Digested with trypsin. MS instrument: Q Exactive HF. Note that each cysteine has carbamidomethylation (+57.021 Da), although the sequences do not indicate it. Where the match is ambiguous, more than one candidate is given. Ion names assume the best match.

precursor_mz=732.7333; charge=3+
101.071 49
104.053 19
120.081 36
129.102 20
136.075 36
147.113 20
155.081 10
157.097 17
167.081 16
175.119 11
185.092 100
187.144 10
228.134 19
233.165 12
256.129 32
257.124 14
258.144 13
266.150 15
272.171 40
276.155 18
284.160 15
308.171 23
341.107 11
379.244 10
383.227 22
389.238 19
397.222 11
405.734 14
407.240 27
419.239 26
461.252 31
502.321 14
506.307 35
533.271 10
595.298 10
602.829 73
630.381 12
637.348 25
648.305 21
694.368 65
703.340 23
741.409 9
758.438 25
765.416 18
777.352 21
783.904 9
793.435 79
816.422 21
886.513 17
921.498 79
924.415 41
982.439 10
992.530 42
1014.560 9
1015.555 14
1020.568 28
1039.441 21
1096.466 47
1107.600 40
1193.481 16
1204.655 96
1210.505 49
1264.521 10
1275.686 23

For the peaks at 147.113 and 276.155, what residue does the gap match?
Delta = 129.042; match: glutamate (E) (residue mass 129.043).

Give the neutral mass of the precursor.
The calculation (m/z − 1.00728) × 3 returns 2195.178 Da.

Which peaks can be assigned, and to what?
147.11 = y1 +K | 276.16 = y2 +E | 389.24 = y3 +I | 502.32 = y4 +I | 630.38 = y5 +Q | 758.44 = y6 +Q | 1020.57 = y8 +VY | 1107.60 = y9 +S | 1204.66 = y10 +P | 602.83 = y10 2+ | 308.17 = b3 +LGH | 407.24 = b4 +V | 506.31 = b5 +V | 637.35 = b6 +M | 694.37 = b7 +G | 793.44 = b8 +V | 397.22 = b8 2+ | 921.50 = b9 +Q | 461.25 = b9 2+ | 992.53 = b10 +A | 1275.69 = b13 +PSV | 783.90 = b15 2+ +YQ | 129.10 = y1-H2O | 258.14 = y2-H2O | 741.41 = y6-NH3 | 379.24 = a4 | 157.10 = internal-GV | 167.08 = internal-PS-H2O | 185.09 = internal-PS | 228.13 = internal-VQ | 256.13 = internal-APS | 257.12 = internal-QQ | 266.15 = internal-PSV-H2O | 284.16 = internal-PSV | 533.27 = internal-YQQI | 703.34 = internal-PSVYQQ | 101.07 = imm Q | 104.05 = imm M | 136.08 = imm Y

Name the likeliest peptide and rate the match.
LGHVVMGVQAPSVYQQIIEK, 99%

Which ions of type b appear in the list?
b3, b4, b5, b6, b7, b8, b9, b10, b13 and b15.

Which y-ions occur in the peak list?
y1, y2, y3, y4, y5, y6, y8, y9 and y10.

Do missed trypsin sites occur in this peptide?
Missed sites: 0.

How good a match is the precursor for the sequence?
+0.4 ppm, based on a calculated m/z of 732.7330.